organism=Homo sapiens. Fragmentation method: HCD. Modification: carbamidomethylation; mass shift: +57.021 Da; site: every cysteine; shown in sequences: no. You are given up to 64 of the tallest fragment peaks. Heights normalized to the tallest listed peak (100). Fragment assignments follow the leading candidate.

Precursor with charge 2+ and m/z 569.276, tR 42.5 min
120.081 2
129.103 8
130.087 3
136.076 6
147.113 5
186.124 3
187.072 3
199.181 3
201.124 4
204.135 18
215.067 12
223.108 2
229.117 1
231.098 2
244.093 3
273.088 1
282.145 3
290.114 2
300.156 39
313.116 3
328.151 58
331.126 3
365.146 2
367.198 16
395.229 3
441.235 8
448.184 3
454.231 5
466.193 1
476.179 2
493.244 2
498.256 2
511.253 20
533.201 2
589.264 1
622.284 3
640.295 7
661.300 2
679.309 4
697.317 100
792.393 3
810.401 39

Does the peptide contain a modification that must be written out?
Yes. Modification entry: acetylation on the N-terminus.

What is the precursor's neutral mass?
1136.537 Da = 2 × (m/z − 1.00728).

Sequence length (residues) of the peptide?
The peptide has 11 residues.

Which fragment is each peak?
y1 147.113
y2 204.135
y3 367.198
y4 454.231
y5 511.253
y6 640.295
y7 697.317
y8 810.401
b2 215.067
b3 328.151
b4 441.235
b5 498.256
y1-H2O 129.103
y1-NH3 130.087
y2-H2O 186.124
y5-H2O 493.244
y6-H2O 622.284
y7-H2O 679.309
y8-H2O 792.393
a2 187.072
a3 300.156
int(DL-CO) 201.124
int(DL) 229.117
int(GEG) 244.093
int(GEGS) 331.126
int(GSYG) 365.146
Y immonium 136.076

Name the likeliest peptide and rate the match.
- (ac)-GDLLGEGSYGK (confident)